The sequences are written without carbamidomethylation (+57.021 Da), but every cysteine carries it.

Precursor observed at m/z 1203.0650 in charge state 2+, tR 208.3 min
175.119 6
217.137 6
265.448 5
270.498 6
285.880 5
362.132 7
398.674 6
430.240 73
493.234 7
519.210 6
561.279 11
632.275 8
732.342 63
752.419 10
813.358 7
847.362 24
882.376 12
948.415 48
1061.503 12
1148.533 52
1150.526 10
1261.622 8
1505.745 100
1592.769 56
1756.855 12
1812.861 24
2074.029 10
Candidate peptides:
1. MLSGGFGYSPFLSITDGNMPGTR (prob. 99%)
Backbone bonds with an ion: 12 of 22; Source protein: Myeloid leukemia factor 2 (MLF2, Q15773); Position in protein: 30-52; Taxon: Homo sapiens; Neutral mass: 2404.115 Da; Residues the ladder does not order: M1-F6, G7-Y8, P10-F11, G17-N18, P20-T22
Assignments: y1 = 175.119, y4 = 430.240, y5 = 561.279, y7 = 732.342, y8 = 847.362, y9 = 948.415, y10 = 1061.503, y11 = 1148.533, y12 = 1261.622, y14 = 1505.745, y15 = 1592.769, y17 = 1812.861, b8 = 813.358, b9-H2O = 882.376, a2 = 217.137

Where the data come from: The sample was sourced from Homo sapiens. Sample conditions: strain: LoVo. Cleavage enzyme: trypsin. Precursors were fragmented using HCD.